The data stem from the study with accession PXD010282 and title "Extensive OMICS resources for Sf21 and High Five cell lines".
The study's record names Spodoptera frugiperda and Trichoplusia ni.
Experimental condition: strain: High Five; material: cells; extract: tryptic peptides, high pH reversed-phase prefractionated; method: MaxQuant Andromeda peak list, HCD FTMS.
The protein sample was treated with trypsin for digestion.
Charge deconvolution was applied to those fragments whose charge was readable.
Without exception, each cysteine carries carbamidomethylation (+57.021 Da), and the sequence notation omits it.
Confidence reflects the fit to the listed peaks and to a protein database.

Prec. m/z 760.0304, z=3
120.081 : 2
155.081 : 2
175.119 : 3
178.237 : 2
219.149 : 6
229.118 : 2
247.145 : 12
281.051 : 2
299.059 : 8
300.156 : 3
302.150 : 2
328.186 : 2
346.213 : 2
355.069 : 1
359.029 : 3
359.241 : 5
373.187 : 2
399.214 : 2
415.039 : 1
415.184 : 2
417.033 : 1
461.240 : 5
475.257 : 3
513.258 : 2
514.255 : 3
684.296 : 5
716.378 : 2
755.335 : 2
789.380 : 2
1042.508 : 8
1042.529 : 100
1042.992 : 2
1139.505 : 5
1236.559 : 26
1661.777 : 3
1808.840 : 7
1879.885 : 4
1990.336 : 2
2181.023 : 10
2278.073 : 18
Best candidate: PPGFAFVEFEDPRDAEDAIR, probability 0.99
Modifications: none | Molecular formula: C103H148N26O33 | Matched intensity: 79% | Backbone bonds with an ion: 9 of 19 | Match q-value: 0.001 | Taxon: Spodoptera frugiperda | Neutral mass: 2277.069 Da
Assigned peaks: 1042.529 y9 | 1236.559 b11 | 2278.073 prec | 247.145 int. FV | 2181.023 y19 | 1808.840 y15 | 219.149 int. FV-CO | 684.296 int. PRDAED | 359.241 y3 | 1879.885 y16 | 300.156 int. DAI | 175.119 y1 | 1661.777 y14 | 513.258 y9-NH3^2 | 716.378 b7 | 302.150 int. PGF | 789.380 y7 | 229.118 int. VE | 373.187 int. PGFA | 155.081 int. PG | 120.081 F immonium